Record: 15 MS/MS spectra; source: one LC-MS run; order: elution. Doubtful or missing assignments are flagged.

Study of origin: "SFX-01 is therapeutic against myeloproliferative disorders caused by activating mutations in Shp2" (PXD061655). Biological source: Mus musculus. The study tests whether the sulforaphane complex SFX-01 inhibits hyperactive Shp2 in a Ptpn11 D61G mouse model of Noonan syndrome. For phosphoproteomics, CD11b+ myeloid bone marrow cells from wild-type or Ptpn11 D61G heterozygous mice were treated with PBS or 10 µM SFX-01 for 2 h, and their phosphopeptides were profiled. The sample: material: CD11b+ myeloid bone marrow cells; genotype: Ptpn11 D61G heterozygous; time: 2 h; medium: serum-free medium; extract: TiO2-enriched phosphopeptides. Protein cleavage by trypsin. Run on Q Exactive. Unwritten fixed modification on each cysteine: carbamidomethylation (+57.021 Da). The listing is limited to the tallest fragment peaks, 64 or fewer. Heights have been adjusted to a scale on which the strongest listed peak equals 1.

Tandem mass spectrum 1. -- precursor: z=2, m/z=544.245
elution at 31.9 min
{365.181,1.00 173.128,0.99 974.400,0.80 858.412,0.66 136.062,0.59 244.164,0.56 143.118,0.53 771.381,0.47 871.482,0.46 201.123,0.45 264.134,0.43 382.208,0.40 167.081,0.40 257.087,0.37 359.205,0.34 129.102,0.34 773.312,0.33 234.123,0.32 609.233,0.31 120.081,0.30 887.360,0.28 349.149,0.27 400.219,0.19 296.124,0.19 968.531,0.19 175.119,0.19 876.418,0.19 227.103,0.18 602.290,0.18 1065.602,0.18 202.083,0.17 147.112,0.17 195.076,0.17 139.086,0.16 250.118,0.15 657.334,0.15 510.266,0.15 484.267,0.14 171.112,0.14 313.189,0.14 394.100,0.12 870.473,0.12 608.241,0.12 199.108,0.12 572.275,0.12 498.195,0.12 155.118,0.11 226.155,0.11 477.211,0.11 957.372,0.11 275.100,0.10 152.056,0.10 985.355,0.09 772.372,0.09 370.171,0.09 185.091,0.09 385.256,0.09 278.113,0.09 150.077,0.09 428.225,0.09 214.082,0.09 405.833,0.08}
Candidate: ISNFQSS[+79.9663]PK - confident
Chemical formula: C44H71N12O18P
Explained intensity: 38%
Measured neutral mass: 1086.475 Da
Peaks accounted for: F immonium = 120.081; y1-H2O = 129.102; y1 = 147.112; a2 = 173.128; b2 = 201.123; y2-H2O = 226.155; y2 = 244.164; y3-H3PO4 = 313.189; SNF internal = 349.149; y4-H3PO4 = 400.219; SNFQ internal = 477.211; y4 = 498.195; b5-H2O = 572.275; y5-H2O = 608.241; y5-NH3 = 609.233; y6 = 773.312; y8-H3PO4 = 876.418; y7 = 887.360; y8-NH3 = 957.372; y8 = 974.400

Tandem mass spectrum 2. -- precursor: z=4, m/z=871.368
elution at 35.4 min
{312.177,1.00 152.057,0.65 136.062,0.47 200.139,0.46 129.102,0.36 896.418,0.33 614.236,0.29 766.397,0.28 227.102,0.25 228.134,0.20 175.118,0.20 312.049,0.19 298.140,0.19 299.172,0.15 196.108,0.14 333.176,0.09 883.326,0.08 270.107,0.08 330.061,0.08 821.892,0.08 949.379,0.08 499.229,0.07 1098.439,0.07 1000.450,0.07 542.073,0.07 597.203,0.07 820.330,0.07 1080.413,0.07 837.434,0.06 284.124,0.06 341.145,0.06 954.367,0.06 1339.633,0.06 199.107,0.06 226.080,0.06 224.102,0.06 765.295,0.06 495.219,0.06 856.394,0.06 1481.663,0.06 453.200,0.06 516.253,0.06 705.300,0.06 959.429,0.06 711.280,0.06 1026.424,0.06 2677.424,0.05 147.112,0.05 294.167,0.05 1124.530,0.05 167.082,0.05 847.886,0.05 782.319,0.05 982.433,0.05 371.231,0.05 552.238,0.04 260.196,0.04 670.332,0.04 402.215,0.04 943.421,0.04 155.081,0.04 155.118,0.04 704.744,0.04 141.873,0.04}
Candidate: KGS[+79.9663]FNPGDASGPEAAGS[+79.9663]PPEEGGTSEAAPNKDHR via the M+1 peak - probable
Chemical formula: C137H211N43O60P2
Explained intensity: 45%
Measured neutral mass: 3481.443 Da (M+1 peak)
Peaks accounted for: y1 = 175.118; PGD internal = 270.107; GPE internal = 284.124; y2-H2O = 294.167; PEA internal = 298.140; y2 = 312.177; PGDA internal = 341.145; b4-H3PO4 = 402.215; PPEE internal = 453.200; b5-H3PO4 = 516.253; b5-NH3 = 597.203; b5 = 614.236; y13^2+ = 670.332; b6 = 711.280; y6 = 766.397; y7 = 837.434; y16^2+ = 847.886; b9-H3PO4 = 856.394; b8 = 883.326; y17^2+ = 896.418; b10-H3PO4 = 943.421; b9 = 954.367; y19-H3PO4^2+ = 959.429; b11-H3PO4 = 1000.450; b11-H2O = 1080.413; b11 = 1098.439; y10 = 1124.530; y13 = 1339.633

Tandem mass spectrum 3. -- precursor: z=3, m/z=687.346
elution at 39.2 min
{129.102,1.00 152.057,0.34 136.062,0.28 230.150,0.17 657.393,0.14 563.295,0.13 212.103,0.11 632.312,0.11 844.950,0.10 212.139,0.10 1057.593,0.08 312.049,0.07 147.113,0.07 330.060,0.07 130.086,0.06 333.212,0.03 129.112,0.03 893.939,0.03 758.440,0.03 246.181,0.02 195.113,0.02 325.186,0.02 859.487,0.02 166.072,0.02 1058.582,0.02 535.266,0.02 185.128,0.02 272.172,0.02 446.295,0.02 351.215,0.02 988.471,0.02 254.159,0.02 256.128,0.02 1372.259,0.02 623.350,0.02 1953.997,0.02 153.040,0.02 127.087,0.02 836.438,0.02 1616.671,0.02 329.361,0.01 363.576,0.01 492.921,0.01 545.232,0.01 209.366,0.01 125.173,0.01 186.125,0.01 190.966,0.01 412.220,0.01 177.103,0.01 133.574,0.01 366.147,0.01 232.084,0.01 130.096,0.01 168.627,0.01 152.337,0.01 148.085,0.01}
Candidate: KGSDIQSSS[+79.9663]ALYPVGRVSK via the M+1 peak - unlikely; KGSDIQSS[+79.9663]SALYPVGRVSK via the M+1 peak - unlikely; KGSDIQSSSALYPVGRVS[+79.9663]K via the M+1 peak - unlikely
The fragments leave the site open.
Measured neutral mass: 2059.016 Da (M+1 peak)
Peaks accounted for under the best match: y1-H2O = 129.102; R immonium = 129.112; y1-NH3 = 130.086; y1 = 147.113; b2 = 186.125; b3-NH3 = 256.128; y3 = 333.212; y12-H3PO4^2+ = 623.350; y15^2+ = 836.438; y16-H3PO4^2+ = 844.950; y16^2+ = 893.939

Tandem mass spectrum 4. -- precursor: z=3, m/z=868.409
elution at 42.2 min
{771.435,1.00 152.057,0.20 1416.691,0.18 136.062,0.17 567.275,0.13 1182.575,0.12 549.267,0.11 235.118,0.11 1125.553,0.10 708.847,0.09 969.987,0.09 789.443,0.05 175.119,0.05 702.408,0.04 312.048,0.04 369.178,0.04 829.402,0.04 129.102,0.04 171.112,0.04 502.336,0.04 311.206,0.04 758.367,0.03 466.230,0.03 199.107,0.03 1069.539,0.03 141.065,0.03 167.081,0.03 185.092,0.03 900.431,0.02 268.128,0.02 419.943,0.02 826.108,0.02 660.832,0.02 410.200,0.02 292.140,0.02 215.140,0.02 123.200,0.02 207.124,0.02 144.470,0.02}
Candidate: ADLS[+79.9663]PTPSPAGIPHGPQAAGNHFQR - likely; ADLSPT[+79.9663]PSPAGIPHGPQAAGNHFQR - unlikely
The fragments leave the site open.
Measured neutral mass: 2602.205 Da
Peaks accounted for under the best match: y1 = 175.119; PHG internal = 292.140; b4-H3PO4 = 369.178; PSPAG internal = 410.200; b5-H3PO4 = 466.230; b6-H3PO4 = 567.275; y13^2+ = 708.847; y6 = 758.367; y7 = 829.402; y19^2+ = 969.987; y10 = 1125.553; y11 = 1182.575; y13 = 1416.691

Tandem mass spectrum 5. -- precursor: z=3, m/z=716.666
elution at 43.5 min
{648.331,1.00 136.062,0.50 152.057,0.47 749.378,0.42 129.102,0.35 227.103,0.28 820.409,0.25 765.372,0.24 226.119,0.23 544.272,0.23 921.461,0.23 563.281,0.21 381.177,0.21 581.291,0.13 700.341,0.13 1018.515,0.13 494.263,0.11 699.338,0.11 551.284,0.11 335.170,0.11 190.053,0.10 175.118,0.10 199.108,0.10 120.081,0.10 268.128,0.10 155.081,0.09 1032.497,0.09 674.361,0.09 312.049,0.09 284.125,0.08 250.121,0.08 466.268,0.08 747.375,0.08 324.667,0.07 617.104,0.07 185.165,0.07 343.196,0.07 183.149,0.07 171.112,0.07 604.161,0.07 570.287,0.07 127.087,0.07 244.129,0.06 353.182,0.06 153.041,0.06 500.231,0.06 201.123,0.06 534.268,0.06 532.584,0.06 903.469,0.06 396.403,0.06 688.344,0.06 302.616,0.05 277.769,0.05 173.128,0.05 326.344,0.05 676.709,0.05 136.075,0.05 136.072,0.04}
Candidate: PGPELSPSPTS[+79.9663]PTATPTTSSR - probable
Chemical formula: C87H143N24O37P
Explained intensity: 56%
Measured neutral mass: 2146.976 Da
Peaks accounted for: a2 = 127.087; b2 = 155.081; PT-CO internal = 171.112; LS-CO internal = 173.128; y1 = 175.118; PT internal = 199.108; LS internal = 201.123; PE internal = 227.103; GPE internal = 284.125; y6^2+ = 324.667; a4 = 353.182; b4 = 381.177; a5 = 466.268; b5 = 494.263; y11-H3PO4^2+ = 544.272; y5 = 551.284; b6-H2O = 563.281; b6 = 581.291; y6 = 648.331; b8-H2O = 747.375; y7 = 749.378; b8 = 765.372; y8 = 820.409; y9 = 921.461; y10 = 1018.515; b11-H3PO4 = 1032.497

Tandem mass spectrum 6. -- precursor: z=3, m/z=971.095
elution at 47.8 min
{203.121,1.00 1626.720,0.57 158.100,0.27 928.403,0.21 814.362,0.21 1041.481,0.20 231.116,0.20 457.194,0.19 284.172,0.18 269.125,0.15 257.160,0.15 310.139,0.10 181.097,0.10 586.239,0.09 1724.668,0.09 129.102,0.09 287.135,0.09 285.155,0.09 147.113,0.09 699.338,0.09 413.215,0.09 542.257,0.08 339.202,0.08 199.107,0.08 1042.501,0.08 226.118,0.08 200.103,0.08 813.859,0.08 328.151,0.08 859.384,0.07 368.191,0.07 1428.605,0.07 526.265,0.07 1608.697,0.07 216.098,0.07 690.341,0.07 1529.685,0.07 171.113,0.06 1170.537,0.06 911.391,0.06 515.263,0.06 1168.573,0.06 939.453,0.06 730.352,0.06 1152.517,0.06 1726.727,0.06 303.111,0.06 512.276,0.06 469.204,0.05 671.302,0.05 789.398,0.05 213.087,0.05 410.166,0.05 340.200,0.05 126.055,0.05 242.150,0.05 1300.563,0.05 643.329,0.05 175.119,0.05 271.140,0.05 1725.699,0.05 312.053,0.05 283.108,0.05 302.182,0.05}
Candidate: MVGGGLQSAQASVPTEEELS[+79.9663]STEEEHK via the M+1 peak - probable; MVGGGLQSAQASVPTEEELSS[+79.9663]TEEEHK via the M+1 peak - unlikely
The fragments leave the site open.
Chemical formula: C116H189N32O51PS
Explained intensity: 71%
Measured neutral mass: 2910.263 Da (M+1 peak)
Peaks accounted for under the best match: y1-H2O = 129.102; y1 = 147.113; GL internal = 171.113; PT-H2O internal = 181.097; PT internal = 199.107; AQ internal = 200.103; a2 = 203.121; QS internal = 216.098; b2 = 231.116; LQ internal = 242.150; QSA-H2O internal = 269.125; AQA internal = 271.140; y2 = 284.172; GGGL internal = 285.155; QSA internal = 287.135; PTE-H2O internal = 310.139; PTE internal = 328.151; y3 = 413.215; PTEE internal = 457.194; b6 = 515.263; y4 = 542.257; PTEEE internal = 586.239; b7 = 643.329; y5 = 671.302; b8 = 730.352; y14-H3PO4^2+ = 813.859; y14-H3PO4^2+ M+1 = 814.362; y7 = 859.384; y8-H3PO4 = 928.403; y9-H3PO4 = 1041.481; b13-H2O = 1168.573; y10-H3PO4 = 1170.537; y12-H3PO4 = 1428.605; y13-H3PO4 = 1529.685; y14-H3PO4 = 1626.720; y14 = 1724.668

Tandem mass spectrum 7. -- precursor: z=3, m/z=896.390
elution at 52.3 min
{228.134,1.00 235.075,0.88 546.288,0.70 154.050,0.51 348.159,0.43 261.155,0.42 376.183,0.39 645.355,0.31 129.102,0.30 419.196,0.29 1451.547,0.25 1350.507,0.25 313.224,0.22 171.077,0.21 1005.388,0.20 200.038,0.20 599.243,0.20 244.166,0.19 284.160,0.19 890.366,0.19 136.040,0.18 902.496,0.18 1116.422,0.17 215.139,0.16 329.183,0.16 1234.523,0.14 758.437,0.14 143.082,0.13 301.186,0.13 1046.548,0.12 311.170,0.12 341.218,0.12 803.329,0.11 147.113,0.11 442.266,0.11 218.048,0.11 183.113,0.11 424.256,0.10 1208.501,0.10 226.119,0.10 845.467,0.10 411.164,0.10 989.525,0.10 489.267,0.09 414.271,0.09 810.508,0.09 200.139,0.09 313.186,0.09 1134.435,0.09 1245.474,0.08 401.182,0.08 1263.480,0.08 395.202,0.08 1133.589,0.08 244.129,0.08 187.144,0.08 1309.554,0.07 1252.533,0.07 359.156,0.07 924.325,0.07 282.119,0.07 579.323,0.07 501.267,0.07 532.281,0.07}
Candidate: SM[+15.9949]LAIS[+79.9663]GHLDSDDDSGSGSLVGIDNK via the M+1 peak - likely; SM[+15.9949]LAISGHLDS[+79.9663]DDDSGSGSLVGIDNK via the M+1 peak - unlikely
The fragments leave the site open.
Measured neutral mass: 2686.148 Da (M+1 peak)
Peaks accounted for under the best match: y1-H2O = 129.102; y1 = 147.113; b2-CH4SO = 171.077; b2 = 235.075; y2-NH3 = 244.129; y2 = 261.155; b3-CH4SO = 284.160; b3 = 348.159; y3-NH3 = 359.156; y3 = 376.183; b4-H2O = 401.182; b4 = 419.196; y4 = 489.267; b5 = 532.281; y5 = 546.288; y6 = 645.355; y7 = 758.437; y8 = 845.467; y9 = 902.496; y10 = 989.525; y11 = 1046.548; y12 = 1133.589; b11 = 1208.501

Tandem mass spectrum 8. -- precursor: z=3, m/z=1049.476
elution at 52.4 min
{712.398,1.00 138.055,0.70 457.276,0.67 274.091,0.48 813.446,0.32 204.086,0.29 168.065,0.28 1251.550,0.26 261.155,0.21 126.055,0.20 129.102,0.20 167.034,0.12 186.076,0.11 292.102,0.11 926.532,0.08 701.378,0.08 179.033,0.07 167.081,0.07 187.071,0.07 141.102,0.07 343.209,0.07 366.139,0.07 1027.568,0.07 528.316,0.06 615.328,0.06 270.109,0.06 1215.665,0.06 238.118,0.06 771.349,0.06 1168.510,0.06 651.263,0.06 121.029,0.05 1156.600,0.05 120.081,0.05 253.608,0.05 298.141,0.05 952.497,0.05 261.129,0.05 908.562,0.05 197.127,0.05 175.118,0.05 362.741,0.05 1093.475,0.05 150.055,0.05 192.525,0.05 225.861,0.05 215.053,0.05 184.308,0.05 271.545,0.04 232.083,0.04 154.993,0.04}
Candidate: KVEFDEEFSGT[+79.9663]PAEGTGEETLTPSAPVNK - likely; KVEFDEEFSGTPAEGT[+79.9663]GEETLTPSAPVNK - unlikely; KVEFDEEFS[+79.9663]GTPAEGTGEETLTPSAPVNK - unlikely
The fragments leave the site open.
Measured neutral mass: 3145.406 Da
Peaks accounted for under the best match: F immonium = 120.081; y1-H2O = 129.102; EG internal = 187.071; PV internal = 197.127; y2 = 261.155; PAE internal = 298.141; y4 = 457.276; y5 = 528.316; y7 = 712.398; y8 = 813.446; y9 = 926.532; y10 = 1027.568; b9-H2O = 1093.475; y11 = 1156.600; b10 = 1168.510; b11-H3PO4 = 1251.550

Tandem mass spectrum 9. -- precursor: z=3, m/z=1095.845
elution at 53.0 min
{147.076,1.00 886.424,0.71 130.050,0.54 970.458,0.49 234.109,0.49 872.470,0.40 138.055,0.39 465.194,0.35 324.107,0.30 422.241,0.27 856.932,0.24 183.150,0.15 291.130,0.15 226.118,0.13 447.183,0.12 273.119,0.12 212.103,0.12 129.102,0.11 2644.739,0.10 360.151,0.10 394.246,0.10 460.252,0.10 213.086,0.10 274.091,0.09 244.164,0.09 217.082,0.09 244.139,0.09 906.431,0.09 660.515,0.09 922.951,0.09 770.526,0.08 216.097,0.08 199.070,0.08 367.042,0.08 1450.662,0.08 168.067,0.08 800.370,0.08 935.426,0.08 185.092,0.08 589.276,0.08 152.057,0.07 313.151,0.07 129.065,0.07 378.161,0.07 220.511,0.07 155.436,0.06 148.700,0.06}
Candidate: RS[+79.9663]PEHLGLPQSQSALEMPNGSTPGGPISSGSQ via the M+2 peak - probable; RS[+79.9663]PEHLGLPQSQSALEMPN[+0.9840]GSTPGGPISSGSQ via the M+1 peak - unlikely
A deamidated peptide is hard to tell from a heavier isotope of the unmodified one.
Chemical formula: C133H216N41O52PS
Explained intensity: 70%
Measured neutral mass: 3284.513 Da (M+2 peak)
Peaks accounted for under the best match: y1-H2O = 129.065; y1-NH3 = 130.050; y1 = 147.076; PN internal = 212.103; y2-H2O = 216.097; y2-NH3 = 217.082; PQ internal = 226.118; y2 = 234.109; y3-H2O = 273.119; y3 = 291.130; PQS internal = 313.151; b2 = 324.107; y4-H2O = 360.151; y4 = 378.161; PGGPI internal = 422.241; y5-H2O = 447.183; y5 = 465.194; b16-H3PO4^2+ = 856.932; b8-H3PO4 = 872.470; y10 = 886.424; b8 = 970.458

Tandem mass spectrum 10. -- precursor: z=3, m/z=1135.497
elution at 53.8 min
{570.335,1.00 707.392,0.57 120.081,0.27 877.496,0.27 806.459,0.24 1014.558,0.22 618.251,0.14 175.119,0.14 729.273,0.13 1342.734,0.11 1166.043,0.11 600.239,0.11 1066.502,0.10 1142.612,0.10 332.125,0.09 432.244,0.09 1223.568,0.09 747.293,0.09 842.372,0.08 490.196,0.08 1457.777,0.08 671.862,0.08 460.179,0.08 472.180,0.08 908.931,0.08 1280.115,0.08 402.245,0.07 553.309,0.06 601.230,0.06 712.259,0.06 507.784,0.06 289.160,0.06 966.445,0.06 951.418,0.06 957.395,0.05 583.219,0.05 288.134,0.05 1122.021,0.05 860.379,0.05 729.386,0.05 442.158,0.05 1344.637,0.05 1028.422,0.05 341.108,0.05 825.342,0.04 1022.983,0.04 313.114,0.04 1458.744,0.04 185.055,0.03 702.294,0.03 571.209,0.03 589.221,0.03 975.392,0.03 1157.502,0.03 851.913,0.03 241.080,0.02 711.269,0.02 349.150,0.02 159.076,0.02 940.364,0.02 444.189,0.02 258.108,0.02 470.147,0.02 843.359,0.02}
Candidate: GTFS[+79.9663]DQELDAQSLDDEDDSLQHAVHPALNR via the M+1 peak - probable; GT[+79.9663]FSDQELDAQSLDDEDDSLQHAVHPALNR via the M+1 peak - unlikely
The fragments leave the site open.
Chemical formula: C138H212N41O58P
Explained intensity: 75%
Measured neutral mass: 3403.469 Da (M+1 peak)
Peaks accounted for under the best match: F immonium = 120.081; b2 = 159.076; y1 = 175.119; QE internal = 258.108; b3-H2O = 288.134; y2 = 289.160; y3 = 402.245; b5-H3PO4 = 490.196; y9^2+ = 507.784; y5-NH3 = 553.309; y5 = 570.335; b6-H3PO4 = 618.251; y12^2+ = 671.862; y6 = 707.392; y13^2+ = 729.386; b7-H3PO4 = 747.293; y7 = 806.459; b8-H3PO4 = 860.379; y8 = 877.496; y16^2+ = 908.931; y17^2+ = 966.445; b9-H3PO4 = 975.392; y9 = 1014.558; y18^2+ = 1022.983; y19^2+ = 1066.502; y20-NH3^2+ = 1122.021; y10 = 1142.612; y21^2+ = 1166.043; y22^2+ = 1223.568; y23^2+ = 1280.115; y12 = 1342.734; y24^2+ = 1344.637; y13 = 1457.777

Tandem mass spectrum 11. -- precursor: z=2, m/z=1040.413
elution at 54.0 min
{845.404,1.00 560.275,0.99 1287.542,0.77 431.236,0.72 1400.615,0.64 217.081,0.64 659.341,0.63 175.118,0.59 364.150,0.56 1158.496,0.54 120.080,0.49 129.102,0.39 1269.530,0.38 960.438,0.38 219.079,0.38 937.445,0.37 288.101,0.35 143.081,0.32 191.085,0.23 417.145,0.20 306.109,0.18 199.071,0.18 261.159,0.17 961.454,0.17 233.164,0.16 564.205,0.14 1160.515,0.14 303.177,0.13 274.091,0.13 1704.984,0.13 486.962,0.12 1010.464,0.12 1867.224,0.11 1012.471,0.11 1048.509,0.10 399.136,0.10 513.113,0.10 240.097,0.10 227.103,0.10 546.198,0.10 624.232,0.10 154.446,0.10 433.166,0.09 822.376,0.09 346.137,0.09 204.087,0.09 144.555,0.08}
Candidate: SMSEFLES[+79.9663]EDGEVEQQR - confident
Chemical formula: C81H127N22O38PS
Explained intensity: 74%
Measured neutral mass: 2078.811 Da
Peaks accounted for: F immonium = 120.080; y1 = 175.118; a2 = 191.085; SE-H2O internal = 199.071; SE internal = 217.081; b2 = 219.079; FL-CO internal = 233.164; FL internal = 261.159; b3-H2O = 288.101; y2 = 303.177; b3 = 306.109; SEF-H2O internal = 346.137; SEF internal = 364.150; b4-H2O = 417.145; y3 = 431.236; y4 = 560.275; b5-H2O = 564.205; y5 = 659.341; y7 = 845.404; y8 = 960.438; y10-H3PO4 = 1158.496; y11-H3PO4 = 1287.542; y12-H3PO4 = 1400.615

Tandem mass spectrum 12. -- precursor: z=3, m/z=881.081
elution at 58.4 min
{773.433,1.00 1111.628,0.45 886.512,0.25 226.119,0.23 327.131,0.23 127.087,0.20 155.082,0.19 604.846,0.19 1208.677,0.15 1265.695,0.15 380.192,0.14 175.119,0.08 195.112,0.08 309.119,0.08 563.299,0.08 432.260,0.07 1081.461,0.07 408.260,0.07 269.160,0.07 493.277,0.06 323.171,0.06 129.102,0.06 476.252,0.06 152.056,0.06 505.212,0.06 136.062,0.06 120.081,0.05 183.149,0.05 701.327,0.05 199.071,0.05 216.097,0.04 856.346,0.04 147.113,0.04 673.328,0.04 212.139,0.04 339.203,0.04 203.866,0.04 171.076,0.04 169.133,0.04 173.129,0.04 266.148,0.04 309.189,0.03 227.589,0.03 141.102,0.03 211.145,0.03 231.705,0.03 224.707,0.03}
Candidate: ESQMTPSHGGS[+79.9663]PVGPPQLPIMGSLR via the M+1 peak - possible; ESQMT[+79.9663]PSHGGSPVGPPQLPIMGSLR via the M+1 peak - unlikely; ES[+79.9663]QMTPSHGGSPVGPPQLPIMGSLR via the M+1 peak - unlikely; ESQMTPS[+79.9663]HGGSPVGPPQLPIMGSLR via the M+1 peak - unlikely
The fragments leave the site open.
Measured neutral mass: 2640.221 Da (M+1 peak)
Peaks accounted for under the best match: GP-CO internal = 127.087; GP internal = 155.082; y1 = 175.119; LP-CO internal = 183.149; PP internal = 195.112; b2-H2O = 199.071; LP internal = 211.145; SQ internal = 216.097; PQ internal = 226.119; PPQ internal = 323.171; b3-H2O = 327.131; PQL internal = 339.203; GPPQ internal = 380.192; y4 = 432.260; y5 = 563.299; y11^2+ = 604.846; y7 = 773.433; y8 = 886.512; y10 = 1111.628; y11 = 1208.677; y12 = 1265.695

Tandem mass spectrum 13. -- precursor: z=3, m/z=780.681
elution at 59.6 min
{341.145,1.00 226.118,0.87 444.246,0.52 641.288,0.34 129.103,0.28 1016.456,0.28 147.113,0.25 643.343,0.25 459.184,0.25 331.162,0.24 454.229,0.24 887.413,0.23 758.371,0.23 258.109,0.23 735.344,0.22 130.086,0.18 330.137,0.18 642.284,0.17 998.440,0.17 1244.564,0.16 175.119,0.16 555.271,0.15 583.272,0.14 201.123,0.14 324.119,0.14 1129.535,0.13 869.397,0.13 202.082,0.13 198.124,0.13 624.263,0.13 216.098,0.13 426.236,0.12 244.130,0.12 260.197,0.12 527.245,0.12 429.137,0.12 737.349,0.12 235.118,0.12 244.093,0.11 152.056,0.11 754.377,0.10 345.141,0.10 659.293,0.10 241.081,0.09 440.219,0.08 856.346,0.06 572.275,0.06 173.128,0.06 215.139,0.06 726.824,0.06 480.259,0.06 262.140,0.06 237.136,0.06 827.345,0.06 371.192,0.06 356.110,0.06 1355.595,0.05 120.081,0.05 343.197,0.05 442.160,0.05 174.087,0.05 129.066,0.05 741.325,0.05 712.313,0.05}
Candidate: NSQELSLPQDLEEDAQLS[+79.9663]DK via the M+1 peak - confident
Chemical formula: C93H152N25O43P
Explained intensity: 79%
Measured neutral mass: 2339.021 Da (M+1 peak)
Peaks accounted for: y1-H2O = 129.103; y1-NH3 = 130.086; y1 = 147.113; LS-CO internal = 173.128; a2 = 174.087; PQ-CO internal = 198.124; LS internal = 201.123; b2 = 202.082; SQ internal = 216.098; PQ internal = 226.118; QD internal = 244.093; y2-H2O = 244.130; QE internal = 258.109; y2 = 262.140; b3 = 330.137; y3-H3PO4 = 331.162; PQD internal = 341.145; SQE internal = 345.141; QEL internal = 371.192; SLPQ internal = 426.236; y3 = 429.137; b4-NH3 = 442.160; y4-H3PO4 = 444.246; LPQD internal = 454.229; b4 = 459.184; b5 = 572.275; PQDLE internal = 583.272; b6-H2O = 641.288; b6-NH3 = 642.284; y6-H3PO4 = 643.343; b6 = 659.293; PQDLEE internal = 712.313; y13-H3PO4^2+ = 735.344; y6 = 741.325; b7-H2O = 754.377; y7-H3PO4 = 758.371; y7 = 856.346; y8-H3PO4 = 887.413; y9-H3PO4 = 1016.456; y10-H3PO4 = 1129.535; y11-H3PO4 = 1244.564

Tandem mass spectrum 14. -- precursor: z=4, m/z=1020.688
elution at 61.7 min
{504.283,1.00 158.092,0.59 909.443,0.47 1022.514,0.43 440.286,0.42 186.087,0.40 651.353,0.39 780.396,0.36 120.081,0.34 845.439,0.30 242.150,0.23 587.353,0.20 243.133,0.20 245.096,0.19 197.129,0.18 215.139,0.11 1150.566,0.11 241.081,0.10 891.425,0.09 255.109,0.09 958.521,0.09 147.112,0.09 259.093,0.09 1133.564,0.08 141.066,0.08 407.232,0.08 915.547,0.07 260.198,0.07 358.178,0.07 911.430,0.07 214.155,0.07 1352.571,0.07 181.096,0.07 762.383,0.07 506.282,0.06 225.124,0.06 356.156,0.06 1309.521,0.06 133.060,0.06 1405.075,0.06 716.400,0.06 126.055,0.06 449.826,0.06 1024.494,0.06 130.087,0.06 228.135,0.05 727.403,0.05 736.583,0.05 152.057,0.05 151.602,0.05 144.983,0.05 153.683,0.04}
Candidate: NAS[+79.9663]TS[+79.9663]FQELEDKKELSEESEDEELQLEEFPM[+15.9949]LK via the M+2 peak - unlikely; NAS[+79.9663]TSFQELEDKKELS[+79.9663]EESEDEELQLEEFPM[+15.9949]LK via the M+2 peak - unlikely; NASTS[+79.9663]FQELEDKKELS[+79.9663]EESEDEELQLEEFPM[+15.9949]LK via the M+2 peak - unlikely; NAS[+79.9663]TSFQELEDKKELSEES[+79.9663]EDEELQLEEFPM[+15.9949]LK via the M+2 peak - unlikely
The fragments leave the site open.
Measured neutral mass: 4078.723 Da (M+2 peak)
Peaks accounted for under the best match: F immonium = 120.081; y1-NH3 = 130.087; y1 = 147.112; a2 = 158.092; b2 = 186.087; LQ-CO internal = 214.155; EL-CO internal = 215.139; EL-H2O internal = 225.124; EE-H2O internal = 241.081; LQ internal = 242.150; EL internal = 243.133; PM[+15.9949] internal = 245.096; b3-H3PO4 = 255.109; EE internal = 259.093; y2 = 260.198; b4-H3PO4 = 356.156; PM[+15.9949]L internal = 358.178; y3 = 407.232; y4-CH4SO = 440.286; y4 = 504.283; y5-CH4SO = 587.353; y5 = 651.353; y6-CH4SO = 716.400; y6-H2O = 762.383; y6 = 780.396; y7-CH4SO = 845.439; y7-H2O = 891.425; y7 = 909.443; y8-CH4SO = 958.521; y8 = 1022.514; y9-NH3 = 1133.564; y9 = 1150.566

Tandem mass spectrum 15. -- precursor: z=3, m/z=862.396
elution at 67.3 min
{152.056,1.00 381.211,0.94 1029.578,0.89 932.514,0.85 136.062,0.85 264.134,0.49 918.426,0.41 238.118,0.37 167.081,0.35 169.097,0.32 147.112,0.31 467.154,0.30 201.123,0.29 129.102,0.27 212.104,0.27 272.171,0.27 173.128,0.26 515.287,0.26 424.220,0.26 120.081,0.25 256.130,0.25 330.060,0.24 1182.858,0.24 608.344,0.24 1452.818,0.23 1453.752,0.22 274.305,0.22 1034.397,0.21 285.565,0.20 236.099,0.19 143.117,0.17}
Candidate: GPGSS[+79.9663]PETAGIPASVS[+79.9663]PPQVAGVSFK via the M+1 peak - unlikely; GPGSSPETAGIPAS[+79.9663]VS[+79.9663]PPQVAGVSFK via the M+1 peak - unlikely; GPGSS[+79.9663]PETAGIPAS[+79.9663]VSPPQVAGVSFK via the M+1 peak - unlikely; GPGS[+79.9663]SPETAGIPASVS[+79.9663]PPQVAGVSFK via the M+1 peak - unlikely
The fragments leave the site open.
Measured neutral mass: 2584.166 Da (M+1 peak)
Peaks accounted for under the best match: F immonium = 120.081; y1-H2O = 129.102; y1 = 147.112; b3 = 212.104; PAS-H2O internal = 238.118; PAS internal = 256.130; y3 = 381.211; y10^2+ = 515.287; y6 = 608.344; y9 = 932.514; y10 = 1029.578